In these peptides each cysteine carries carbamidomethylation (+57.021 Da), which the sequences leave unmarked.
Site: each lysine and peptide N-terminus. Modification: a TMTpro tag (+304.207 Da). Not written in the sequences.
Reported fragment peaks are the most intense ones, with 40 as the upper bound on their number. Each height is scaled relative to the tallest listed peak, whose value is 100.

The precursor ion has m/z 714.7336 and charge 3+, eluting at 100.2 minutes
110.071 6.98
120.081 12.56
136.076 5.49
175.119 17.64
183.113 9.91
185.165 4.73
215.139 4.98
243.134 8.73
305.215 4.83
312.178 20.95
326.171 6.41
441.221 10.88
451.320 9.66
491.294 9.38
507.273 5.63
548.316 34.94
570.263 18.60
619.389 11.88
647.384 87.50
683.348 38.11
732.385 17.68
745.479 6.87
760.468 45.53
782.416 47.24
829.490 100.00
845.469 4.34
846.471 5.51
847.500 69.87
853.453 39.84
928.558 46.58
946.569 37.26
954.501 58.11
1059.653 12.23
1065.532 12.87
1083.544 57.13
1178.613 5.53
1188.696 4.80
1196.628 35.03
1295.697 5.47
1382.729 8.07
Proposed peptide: WGVLSVLETAVLEEHR, confident
Modifications: only the fixed ones
Error: -0.7 ppm
Share of listed intensity explained: 91%
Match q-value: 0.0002
Protein's organism: Rattus norvegicus
Measured neutral mass: 2141.179 Da
Fragment annotation: 175.119 = y1, 312.178 = y2, 441.221 = y3, 570.263 = y4, 683.348 = y5, 782.416 = y6, 853.453 = y7, 954.501 = y8, 1083.544 = y9, 1196.628 = y10, 1295.697 = y11, 1382.729 = y12, 491.294 = b1, 548.316 = b2, 647.384 = b3, 760.468 = b4, 847.500 = b5, 946.569 = b6, 1059.653 = b7, 1188.696 = b8, 1065.532 = y9-H2O, 1178.613 = y10-H2O, 829.490 = b5-H2O, 928.558 = b6-H2O, 619.389 = a3, 215.139 = internal LE-CO, 243.134 = internal LE, 110.071 = imm(H), 305.215 = whole tag

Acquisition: The sample analysed here came from Rattus norvegicus. Sample details: material: hippocampus; time: young adult (8 weeks old at start); tmt mix: ethanol gavage and water gavage rats; fraction: 11. enzyme=trypsin. The instrument in this experiment was Q Exactive HF.